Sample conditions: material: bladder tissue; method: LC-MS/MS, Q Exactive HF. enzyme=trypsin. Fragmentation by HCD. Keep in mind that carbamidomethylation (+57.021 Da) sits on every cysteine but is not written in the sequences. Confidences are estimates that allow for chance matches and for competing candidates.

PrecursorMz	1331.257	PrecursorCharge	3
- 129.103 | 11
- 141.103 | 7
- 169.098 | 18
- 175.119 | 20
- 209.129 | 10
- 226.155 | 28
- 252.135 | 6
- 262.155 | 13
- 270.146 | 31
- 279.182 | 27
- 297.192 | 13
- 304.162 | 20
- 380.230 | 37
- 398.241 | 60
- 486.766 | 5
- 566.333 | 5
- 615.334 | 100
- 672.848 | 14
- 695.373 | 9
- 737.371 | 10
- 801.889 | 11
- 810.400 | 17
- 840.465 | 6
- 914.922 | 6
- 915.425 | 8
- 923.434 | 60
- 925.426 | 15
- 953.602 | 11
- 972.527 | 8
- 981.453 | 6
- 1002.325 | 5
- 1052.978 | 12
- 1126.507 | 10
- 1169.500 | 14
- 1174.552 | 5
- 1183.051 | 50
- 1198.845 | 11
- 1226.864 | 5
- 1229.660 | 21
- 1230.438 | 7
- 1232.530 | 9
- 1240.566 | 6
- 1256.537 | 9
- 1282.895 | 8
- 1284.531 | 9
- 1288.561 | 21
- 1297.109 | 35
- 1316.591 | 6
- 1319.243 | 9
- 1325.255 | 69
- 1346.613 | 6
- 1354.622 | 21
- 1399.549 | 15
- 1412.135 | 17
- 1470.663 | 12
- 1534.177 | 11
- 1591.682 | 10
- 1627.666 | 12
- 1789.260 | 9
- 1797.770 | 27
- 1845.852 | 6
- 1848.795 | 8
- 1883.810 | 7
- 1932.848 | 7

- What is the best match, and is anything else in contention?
  KPATPAEDDEDDDIDLFGSDNEEEDKEAAQLREER [very strong]

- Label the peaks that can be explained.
    141.103 int. PA-CO
  169.098 int. PA
  175.119 y1
  209.129 b2-NH3
  226.155 b2
  252.135 int. PAT-H2O
  270.146 int. PAT
  279.182 b3-H2O
  297.192 b3
  304.162 y2
  380.230 b4-H2O
  398.241 b4
  486.766 y8^2
  566.333 b6
  615.334 y10^2
  672.848 y11^2
  695.373 b7
  737.371 y12^2
  801.889 y13^2
  810.400 b8
  914.922 y15-NH3^2
  915.425 y15-NH3^2 iso1
  923.434 y15^2
  925.426 b9
  972.527 y8
  1052.978 y18^2
  1126.507 y19^2
  1169.500 b11
  1183.051 y20^2
  1229.660 y10
  1232.530 y32^3
  1240.566 y21^2
  1256.537 a12
  1284.531 b12
  1288.561 y34^3
  1297.109 y22^2
  1325.255 prec-H2O^3
  1354.622 y23^2
  1399.549 b13
  1412.135 y24^2
  1534.177 y26^2
  1591.682 y27^2
  1627.666 b15
  1789.260 y31-NH3^2
  1797.770 y31^2
  1845.852 y15
  1883.810 y33^2